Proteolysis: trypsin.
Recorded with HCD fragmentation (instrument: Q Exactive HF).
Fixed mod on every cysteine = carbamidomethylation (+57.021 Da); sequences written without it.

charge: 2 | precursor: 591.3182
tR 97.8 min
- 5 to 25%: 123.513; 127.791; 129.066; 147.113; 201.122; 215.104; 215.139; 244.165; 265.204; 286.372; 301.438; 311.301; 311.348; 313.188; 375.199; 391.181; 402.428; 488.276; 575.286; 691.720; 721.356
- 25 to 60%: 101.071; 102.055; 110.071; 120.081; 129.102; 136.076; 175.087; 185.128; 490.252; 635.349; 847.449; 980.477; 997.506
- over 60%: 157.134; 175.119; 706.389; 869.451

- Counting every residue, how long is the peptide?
  Residue count: 10.

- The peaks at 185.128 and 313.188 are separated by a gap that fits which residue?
  For a gap of 128.060, the match is glutamine (Q), with residue mass 128.059.

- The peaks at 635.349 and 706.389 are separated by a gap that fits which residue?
  Observed 71.040, residue mass 71.037, matched to alanine (A).

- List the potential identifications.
  ALQYAFLAER - 99%

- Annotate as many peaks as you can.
  immonium Q: 101.071
immonium E: 102.055
immonium F: 120.081
immonium Y: 136.076
a(2): 157.134
y(1): 175.119
b(2): 185.128
b(3): 313.188
y(3): 375.199
y(4): 488.276
y(8)-H2O^2+: 490.252
y(5): 635.349
y(6): 706.389
y(7): 869.451
y(8)-NH3: 980.477
y(8): 997.506

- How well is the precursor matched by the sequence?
  Compared with the calculated m/z (591.3193), the error amounts to -1.9 ppm.

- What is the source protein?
  Peroxisomal bifunctional enzyme (EHHADH, A0A8D1PFI4), residues 275 to 284; number of other genes with the same peptide: 3.

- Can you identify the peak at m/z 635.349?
  That's y(5) at m/z 635.349, in other words the last 5 residues (FLAER), charge 1+.